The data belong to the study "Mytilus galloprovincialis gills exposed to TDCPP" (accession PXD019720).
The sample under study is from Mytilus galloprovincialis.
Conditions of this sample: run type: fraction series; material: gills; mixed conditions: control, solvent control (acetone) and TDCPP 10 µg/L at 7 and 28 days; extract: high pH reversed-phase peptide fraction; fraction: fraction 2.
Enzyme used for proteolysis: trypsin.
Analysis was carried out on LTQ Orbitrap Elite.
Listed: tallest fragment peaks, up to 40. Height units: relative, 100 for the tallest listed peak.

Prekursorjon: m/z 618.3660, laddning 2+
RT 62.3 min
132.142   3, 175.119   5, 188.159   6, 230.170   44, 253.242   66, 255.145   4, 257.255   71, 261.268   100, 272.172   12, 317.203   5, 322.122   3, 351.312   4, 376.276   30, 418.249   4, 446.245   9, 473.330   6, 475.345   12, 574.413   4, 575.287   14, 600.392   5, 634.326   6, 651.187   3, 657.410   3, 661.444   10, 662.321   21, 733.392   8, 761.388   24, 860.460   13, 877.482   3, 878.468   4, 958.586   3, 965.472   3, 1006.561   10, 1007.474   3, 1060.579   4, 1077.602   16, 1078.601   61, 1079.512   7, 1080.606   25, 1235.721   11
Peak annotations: 376.276 y1 +K(tmt); 475.345 y2 +V; 574.413 y3 +V; 661.444 y4 +S; 317.203 b1 +(tmt)-S; 446.245 b2 +E; 575.287 b3 +E; 662.321 b4 +S; 761.388 b5 +V; 860.460 b6 +V; 418.249 a2; 634.326 a4; 733.392 a5; 1235.721 precursor; 230.170 cleaved tag
Possible peptides:
1) (tmt)-SEESVVK(tmt) (confidence 0.99)
Theoretical neutral mass: 1234.7175 Da
Backbone bonds with an ion: 6 of 6
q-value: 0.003